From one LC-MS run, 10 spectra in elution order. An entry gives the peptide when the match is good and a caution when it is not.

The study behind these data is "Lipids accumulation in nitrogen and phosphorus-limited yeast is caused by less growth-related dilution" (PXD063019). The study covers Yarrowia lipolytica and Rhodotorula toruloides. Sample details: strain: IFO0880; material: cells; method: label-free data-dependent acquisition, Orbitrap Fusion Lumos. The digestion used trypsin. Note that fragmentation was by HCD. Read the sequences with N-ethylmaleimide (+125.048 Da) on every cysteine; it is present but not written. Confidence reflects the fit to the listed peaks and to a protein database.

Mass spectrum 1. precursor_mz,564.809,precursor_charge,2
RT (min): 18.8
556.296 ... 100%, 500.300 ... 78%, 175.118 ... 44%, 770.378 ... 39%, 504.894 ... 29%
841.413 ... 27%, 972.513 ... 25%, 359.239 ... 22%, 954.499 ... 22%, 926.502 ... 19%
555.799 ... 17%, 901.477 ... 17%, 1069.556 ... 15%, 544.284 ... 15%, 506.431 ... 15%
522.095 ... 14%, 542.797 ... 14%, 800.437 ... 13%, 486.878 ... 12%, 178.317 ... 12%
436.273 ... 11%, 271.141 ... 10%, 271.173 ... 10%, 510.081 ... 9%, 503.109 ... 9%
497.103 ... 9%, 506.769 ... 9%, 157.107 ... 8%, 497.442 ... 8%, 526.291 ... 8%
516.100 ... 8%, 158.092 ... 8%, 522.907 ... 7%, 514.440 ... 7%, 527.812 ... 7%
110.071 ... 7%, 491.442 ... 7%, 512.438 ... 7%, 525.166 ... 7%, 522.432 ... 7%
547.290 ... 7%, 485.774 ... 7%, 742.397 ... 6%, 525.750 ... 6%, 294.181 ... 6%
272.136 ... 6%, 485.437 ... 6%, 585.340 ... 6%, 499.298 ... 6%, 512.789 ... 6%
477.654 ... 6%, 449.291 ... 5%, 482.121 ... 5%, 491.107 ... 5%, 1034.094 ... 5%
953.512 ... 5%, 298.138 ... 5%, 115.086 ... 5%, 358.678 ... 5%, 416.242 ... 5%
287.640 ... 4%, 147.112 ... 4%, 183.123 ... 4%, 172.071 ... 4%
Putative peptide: RATGSAPEALR
Assignment confidence: confident
Close rivals: none in contention
Molecular formula: C46H81N17O16
Calculated mass: 1127.6047 Da
Matched intensity: 47%
Assigned peaks: [(157.107, "y1-H2O"), (158.092, "y1-NH3"), (175.118, "y1"), (271.173, "y2-NH3"), (298.138, "internal APE"), (359.239, "y3"), (544.284, "b6"), (555.799, "prec-H2O++"), (556.296, "prec-NH3++"), (585.340, "y5"), (770.378, "b8"), (800.437, "y8"), (841.413, "b9"), (901.477, "y9"), (926.502, "a10"), (954.499, "b10"), (972.513, "y10")]

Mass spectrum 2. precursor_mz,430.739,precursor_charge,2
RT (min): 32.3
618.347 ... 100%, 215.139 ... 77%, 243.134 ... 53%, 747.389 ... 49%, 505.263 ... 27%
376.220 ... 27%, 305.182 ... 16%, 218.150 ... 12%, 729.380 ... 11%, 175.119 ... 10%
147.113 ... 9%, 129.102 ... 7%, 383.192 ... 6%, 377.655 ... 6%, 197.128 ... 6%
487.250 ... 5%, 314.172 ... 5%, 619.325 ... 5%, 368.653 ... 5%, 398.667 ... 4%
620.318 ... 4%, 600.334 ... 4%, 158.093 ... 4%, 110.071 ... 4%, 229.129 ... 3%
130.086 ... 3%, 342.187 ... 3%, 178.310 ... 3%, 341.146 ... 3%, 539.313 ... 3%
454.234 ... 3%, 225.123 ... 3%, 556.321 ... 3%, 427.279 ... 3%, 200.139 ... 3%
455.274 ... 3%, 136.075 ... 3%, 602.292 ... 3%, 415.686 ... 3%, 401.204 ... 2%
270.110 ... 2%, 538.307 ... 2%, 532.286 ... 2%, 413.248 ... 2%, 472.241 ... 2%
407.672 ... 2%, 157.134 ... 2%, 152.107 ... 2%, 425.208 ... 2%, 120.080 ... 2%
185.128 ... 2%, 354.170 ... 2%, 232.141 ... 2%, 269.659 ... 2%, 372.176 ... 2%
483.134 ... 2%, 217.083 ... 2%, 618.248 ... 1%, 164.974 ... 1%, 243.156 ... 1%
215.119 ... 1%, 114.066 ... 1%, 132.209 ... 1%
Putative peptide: LELEASAK
Assignment confidence: confident
Close rivals: none in contention
Molecular formula: C37H65N9O14
Calculated mass: 859.4651 Da
Matched intensity: 76%
Assigned peaks: [(129.102, "y1-H2O"), (130.086, "y1-NH3"), (147.113, "y1"), (200.139, "y2-H2O"), (215.139, "a2"), (218.150, "y2"), (225.123, "b2-H2O"), (243.134, "b2"), (305.182, "y3"), (314.172, "internal LEA"), (372.176, "internal ELE"), (376.220, "y4"), (401.204, "internal LEAS"), (487.250, "y5-H2O"), (505.263, "y5"), (600.334, "y6-H2O"), (618.347, "y6"), (729.380, "y7-H2O"), (747.389, "y7")]

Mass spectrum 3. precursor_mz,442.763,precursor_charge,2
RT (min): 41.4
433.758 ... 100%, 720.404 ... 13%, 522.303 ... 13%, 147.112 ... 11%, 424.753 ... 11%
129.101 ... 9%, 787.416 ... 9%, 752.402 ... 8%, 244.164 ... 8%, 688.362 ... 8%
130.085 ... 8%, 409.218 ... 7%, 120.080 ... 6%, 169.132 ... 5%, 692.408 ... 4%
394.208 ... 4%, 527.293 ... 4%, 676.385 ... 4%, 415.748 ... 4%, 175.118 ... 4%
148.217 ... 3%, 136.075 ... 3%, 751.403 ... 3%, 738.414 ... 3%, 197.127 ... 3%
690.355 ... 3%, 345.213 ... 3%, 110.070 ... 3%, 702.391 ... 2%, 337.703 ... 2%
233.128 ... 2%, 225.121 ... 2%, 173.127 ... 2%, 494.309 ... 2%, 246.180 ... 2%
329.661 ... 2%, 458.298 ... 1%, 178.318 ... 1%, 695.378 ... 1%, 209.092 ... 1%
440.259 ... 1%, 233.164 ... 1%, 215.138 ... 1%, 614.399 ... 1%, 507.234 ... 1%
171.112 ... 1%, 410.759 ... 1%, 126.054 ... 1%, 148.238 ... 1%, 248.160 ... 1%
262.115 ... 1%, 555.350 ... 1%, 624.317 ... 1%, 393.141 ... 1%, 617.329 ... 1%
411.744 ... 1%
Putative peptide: no peptide assigned

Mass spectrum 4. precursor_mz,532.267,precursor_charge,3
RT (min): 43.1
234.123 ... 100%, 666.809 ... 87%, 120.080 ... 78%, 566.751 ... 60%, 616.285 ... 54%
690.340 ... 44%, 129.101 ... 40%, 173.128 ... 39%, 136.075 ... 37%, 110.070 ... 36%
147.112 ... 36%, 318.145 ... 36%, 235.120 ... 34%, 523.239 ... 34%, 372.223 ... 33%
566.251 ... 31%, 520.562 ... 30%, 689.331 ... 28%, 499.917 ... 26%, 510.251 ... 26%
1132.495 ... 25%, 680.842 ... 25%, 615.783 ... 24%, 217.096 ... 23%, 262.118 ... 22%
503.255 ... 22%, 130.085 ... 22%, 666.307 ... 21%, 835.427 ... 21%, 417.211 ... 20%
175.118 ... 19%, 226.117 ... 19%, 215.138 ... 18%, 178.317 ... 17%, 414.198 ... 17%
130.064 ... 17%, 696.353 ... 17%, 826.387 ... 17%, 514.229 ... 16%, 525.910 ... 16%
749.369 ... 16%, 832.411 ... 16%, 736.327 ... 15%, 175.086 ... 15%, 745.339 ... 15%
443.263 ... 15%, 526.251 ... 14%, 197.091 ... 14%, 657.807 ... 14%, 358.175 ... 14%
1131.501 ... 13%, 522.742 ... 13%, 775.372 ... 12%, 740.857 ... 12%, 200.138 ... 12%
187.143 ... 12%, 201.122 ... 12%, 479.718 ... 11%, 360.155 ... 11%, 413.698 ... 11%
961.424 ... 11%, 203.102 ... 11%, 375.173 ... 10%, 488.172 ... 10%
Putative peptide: no reliable match

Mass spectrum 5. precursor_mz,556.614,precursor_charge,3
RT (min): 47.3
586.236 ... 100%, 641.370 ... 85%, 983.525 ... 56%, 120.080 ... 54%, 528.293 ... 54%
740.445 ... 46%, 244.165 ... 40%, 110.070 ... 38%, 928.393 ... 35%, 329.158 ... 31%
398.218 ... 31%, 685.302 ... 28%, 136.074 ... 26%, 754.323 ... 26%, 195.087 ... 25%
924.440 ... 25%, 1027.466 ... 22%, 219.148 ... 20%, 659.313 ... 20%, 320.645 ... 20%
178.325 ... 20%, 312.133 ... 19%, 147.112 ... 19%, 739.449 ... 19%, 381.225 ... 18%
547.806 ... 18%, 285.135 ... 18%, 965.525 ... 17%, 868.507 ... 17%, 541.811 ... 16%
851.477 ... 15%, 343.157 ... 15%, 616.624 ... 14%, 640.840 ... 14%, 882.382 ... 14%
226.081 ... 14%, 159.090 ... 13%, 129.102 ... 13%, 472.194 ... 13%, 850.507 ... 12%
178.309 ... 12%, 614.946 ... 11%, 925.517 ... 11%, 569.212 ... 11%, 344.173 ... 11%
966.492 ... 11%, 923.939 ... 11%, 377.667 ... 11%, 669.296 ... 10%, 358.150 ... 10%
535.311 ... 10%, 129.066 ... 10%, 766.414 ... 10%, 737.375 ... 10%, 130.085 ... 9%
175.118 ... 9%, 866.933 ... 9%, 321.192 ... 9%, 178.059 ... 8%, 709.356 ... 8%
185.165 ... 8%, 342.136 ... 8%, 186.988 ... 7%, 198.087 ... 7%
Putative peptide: none found

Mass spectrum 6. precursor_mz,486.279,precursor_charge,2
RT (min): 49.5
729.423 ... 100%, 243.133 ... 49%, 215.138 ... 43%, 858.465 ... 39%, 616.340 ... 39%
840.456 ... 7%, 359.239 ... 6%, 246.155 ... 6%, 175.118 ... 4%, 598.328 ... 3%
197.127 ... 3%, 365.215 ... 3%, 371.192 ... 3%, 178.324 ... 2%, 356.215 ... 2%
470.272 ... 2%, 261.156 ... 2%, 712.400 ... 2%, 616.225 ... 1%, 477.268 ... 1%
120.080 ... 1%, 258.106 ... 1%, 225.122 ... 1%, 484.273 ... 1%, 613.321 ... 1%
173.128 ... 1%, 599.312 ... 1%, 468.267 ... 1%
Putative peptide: IEIEQLAR
Assignment confidence: probable
Close rivals: IEIEQAIR [unlikely]
The fragments do not clearly separate these candidates.
Molecular formula: C42H74N12O14
Calculated mass: 970.5447 Da
Matched intensity: 96%
Assigned peaks (best match): [(175.118, "y1"), (215.138, "a2"), (225.122, "b2-H2O"), (243.133, "b2"), (246.155, "y2"), (258.106, "internal EQ"), (356.215, "b3"), (359.239, "y3"), (365.215, "y6++"), (371.192, "internal IEQ"), (470.272, "y4-NH3"), (477.268, "prec-H2O++"), (484.273, "internal IEQL"), (598.328, "y5-H2O"), (599.312, "y5-NH3"), (613.321, "b5"), (616.340, "y5"), (712.400, "y6-NH3"), (729.423, "y6"), (840.456, "y7-H2O"), (858.465, "y7")]

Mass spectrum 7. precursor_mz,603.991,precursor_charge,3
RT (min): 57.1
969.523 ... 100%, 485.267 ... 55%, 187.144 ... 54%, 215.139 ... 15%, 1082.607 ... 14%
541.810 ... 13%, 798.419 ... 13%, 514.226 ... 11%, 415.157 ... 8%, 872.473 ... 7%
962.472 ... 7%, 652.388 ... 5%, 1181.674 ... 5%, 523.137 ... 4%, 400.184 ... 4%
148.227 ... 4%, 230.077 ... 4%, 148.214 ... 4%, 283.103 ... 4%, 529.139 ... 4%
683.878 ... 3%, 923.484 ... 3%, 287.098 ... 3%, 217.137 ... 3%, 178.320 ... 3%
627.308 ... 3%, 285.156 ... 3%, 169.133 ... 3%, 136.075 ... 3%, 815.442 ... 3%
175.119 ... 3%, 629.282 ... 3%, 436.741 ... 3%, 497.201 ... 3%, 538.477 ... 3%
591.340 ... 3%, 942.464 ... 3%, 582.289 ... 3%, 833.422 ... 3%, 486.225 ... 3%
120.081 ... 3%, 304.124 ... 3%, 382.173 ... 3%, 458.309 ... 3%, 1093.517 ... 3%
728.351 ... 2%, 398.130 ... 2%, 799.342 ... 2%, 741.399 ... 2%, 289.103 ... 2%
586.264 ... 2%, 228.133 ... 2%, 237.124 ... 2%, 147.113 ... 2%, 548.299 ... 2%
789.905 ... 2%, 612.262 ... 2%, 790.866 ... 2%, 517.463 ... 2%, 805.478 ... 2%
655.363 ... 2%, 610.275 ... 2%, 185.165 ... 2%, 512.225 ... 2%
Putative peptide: unknown

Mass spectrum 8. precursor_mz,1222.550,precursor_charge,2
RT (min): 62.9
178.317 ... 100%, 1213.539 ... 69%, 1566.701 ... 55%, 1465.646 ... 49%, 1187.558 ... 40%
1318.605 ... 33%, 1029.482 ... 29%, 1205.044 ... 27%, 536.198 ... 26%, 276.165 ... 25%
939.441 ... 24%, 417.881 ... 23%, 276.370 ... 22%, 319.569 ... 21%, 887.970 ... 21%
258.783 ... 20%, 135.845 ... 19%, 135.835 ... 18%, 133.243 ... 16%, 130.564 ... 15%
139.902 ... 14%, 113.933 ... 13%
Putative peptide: unassigned

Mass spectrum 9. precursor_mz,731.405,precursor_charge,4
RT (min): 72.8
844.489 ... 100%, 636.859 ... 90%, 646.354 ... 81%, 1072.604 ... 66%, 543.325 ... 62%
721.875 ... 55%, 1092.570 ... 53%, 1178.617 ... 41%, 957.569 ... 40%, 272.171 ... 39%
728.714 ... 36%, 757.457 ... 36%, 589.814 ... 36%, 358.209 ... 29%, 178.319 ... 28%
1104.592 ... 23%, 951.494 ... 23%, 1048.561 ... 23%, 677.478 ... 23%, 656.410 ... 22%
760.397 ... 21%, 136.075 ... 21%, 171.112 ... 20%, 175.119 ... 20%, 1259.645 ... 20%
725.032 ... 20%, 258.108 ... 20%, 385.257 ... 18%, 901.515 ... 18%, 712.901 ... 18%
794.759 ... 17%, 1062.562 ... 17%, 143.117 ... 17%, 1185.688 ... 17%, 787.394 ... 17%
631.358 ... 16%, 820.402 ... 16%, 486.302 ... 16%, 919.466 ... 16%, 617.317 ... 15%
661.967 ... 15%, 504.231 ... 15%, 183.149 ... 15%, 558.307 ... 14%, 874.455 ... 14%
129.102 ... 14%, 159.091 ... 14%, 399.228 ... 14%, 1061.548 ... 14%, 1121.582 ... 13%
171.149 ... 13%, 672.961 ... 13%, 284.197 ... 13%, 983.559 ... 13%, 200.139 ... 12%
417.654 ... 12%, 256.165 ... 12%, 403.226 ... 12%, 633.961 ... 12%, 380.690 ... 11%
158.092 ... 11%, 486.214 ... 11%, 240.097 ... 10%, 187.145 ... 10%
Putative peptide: none found

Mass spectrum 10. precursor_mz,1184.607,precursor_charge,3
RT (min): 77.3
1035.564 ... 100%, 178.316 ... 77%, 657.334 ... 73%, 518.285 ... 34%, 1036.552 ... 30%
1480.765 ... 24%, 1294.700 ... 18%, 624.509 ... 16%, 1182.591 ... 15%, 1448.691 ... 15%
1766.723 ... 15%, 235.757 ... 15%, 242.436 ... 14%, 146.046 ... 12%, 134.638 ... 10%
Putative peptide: TRAEYLNAVYLGEPQSAESPVLQPPLAPPSNSR
Assignment confidence: possible
Close rivals: none in contention
Assigned peaks: [(518.285, "y10++"), (657.334, "y6"), (1035.564, "y10"), (1036.552, "y20++"), (1294.700, "b11"), (1480.765, "b13")]